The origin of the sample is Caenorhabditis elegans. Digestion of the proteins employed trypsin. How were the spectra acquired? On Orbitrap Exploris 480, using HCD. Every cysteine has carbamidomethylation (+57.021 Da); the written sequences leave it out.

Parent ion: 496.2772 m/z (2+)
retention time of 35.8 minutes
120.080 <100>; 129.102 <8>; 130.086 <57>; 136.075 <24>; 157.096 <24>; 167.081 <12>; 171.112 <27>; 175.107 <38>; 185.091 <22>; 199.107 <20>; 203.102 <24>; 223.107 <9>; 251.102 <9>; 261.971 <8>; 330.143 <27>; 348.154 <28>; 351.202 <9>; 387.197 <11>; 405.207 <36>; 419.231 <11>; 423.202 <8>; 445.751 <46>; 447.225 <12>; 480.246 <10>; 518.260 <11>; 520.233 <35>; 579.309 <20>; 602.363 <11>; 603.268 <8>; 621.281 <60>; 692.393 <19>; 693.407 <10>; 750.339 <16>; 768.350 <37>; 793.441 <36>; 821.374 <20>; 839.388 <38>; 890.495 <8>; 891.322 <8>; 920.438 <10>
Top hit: TPTLVEGFK
Confidence: 99%
PTMs: none
Calculated mass: 990.5386 Da
Intensity explained: 39%
Backbone bonds with an ion: 6 of 8
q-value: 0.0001
From protein: ATPase asna-1 (asna-1, P30632)
Taxon: Caenorhabditis elegans
Observed mass: 990.540 Da
Ions assigned:
120.080 <100> (F immonium); 129.102 <8> (y1-H2O); 130.086 <57> (y1-NH3); 136.075 <24> (none); 157.096 <24> (none); 167.081 <12> (none); 171.112 <27> (a2); 175.107 <38> (none); 185.091 <22> (none); 199.107 <20> (b2); 203.102 <24> (none); 223.107 <9> (none); 251.102 <9> (none); 261.971 <8> (none); 330.143 <27> (none); 348.154 <28> (none); 351.202 <9> (y3); 387.197 <11> (none); 405.207 <36> (none); 419.231 <11> (none); 423.202 <8> (none); 445.751 <46> (y8^2); 447.225 <12> (none); 480.246 <10> (y4); 518.260 <11> (none); 520.233 <35> (none); 579.309 <20> (y5); 602.363 <11> (none); 603.268 <8> (none); 621.281 <60> (none); 692.393 <19> (y6); 693.407 <10> (none); 750.339 <16> (none); 768.350 <37> (none); 793.441 <36> (y7); 821.374 <20> (none); 839.388 <38> (none); 890.495 <8> (y8); 891.322 <8> (none); 920.438 <10> (none)